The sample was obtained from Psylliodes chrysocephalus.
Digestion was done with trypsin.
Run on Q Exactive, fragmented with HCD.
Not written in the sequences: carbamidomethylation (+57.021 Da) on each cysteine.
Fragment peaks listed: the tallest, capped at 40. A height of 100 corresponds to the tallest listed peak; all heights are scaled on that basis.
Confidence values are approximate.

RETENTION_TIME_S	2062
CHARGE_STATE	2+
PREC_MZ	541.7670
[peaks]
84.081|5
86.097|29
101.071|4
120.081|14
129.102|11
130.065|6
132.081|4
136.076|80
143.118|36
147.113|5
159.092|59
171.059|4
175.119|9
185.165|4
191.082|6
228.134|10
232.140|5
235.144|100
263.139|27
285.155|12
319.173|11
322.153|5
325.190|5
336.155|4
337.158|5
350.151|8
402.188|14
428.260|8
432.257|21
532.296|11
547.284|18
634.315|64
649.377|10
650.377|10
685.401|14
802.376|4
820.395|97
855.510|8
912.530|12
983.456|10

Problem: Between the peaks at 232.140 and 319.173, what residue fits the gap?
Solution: The interval measures 87.033 and matches serine (S), residue mass 87.032.

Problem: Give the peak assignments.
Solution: imm. L/I at 86.097 | imm. Y at 136.076 | imm. W at 159.092 | y(1) at 175.119 | y(2) at 232.140 | a(2) at 235.144 | b(2) at 263.139 | y(3) at 319.173 | YW-CO internal at 322.153 | YW internal at 350.151 | y(7)-NH3(2+) at 402.188 | y(4) at 432.257 | y(5) at 547.284 | y(6) at 634.315 | y(7) at 820.395 | y(8) at 983.456

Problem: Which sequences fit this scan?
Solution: VYWSDISGR (confidence 99%)

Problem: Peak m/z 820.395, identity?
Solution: The ion y(7) accounts for m/z 820.395: the last 7 residues (WSDISGR), charge 1+.

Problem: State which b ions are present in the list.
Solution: b2.

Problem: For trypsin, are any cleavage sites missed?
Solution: No, none.